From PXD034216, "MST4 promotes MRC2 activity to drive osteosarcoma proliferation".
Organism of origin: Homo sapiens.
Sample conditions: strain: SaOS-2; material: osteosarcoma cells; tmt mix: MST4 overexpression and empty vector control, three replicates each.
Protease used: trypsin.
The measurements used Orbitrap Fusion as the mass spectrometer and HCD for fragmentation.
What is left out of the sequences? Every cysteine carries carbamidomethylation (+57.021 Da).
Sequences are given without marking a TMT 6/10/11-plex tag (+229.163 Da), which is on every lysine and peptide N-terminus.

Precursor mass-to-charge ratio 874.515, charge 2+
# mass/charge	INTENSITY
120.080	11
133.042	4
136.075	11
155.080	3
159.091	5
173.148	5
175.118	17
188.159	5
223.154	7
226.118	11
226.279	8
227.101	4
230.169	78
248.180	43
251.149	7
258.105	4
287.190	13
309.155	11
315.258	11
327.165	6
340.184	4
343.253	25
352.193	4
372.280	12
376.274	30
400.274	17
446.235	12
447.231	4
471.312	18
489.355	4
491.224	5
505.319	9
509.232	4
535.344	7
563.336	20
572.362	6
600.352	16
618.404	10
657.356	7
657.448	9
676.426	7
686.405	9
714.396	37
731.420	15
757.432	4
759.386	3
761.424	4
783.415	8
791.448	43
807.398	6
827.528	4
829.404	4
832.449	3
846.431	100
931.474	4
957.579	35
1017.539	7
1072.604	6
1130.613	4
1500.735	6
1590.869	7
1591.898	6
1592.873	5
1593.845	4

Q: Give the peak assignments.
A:
376.27	y1
505.32	y2
618.40	y3
957.58	y6
1072.60	y7
731.42	y10++
287.19	b1
400.27	b2
563.34	b3
676.43	b4
791.45	b5
1017.54	b7
1130.61	b8
372.28	a2
535.34	a3
340.18	internal-PEI
136.08	imm. Y
230.17	intact tag

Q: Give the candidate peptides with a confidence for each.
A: GIYIDPEILEK
ID confidence: confident, 99%

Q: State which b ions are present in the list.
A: b1, b2, b3, b4, b5, b7 and b8.

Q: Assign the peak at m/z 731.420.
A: The ion y10++ accounts for m/z 731.420: the last 10 residues (IYIDPEILEK), charge 2+.

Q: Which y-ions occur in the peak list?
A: y1, y2, y3, y6, y7 and y10.

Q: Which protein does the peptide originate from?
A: Centromere protein I (CENPI, Q92674), residues 660 to 670.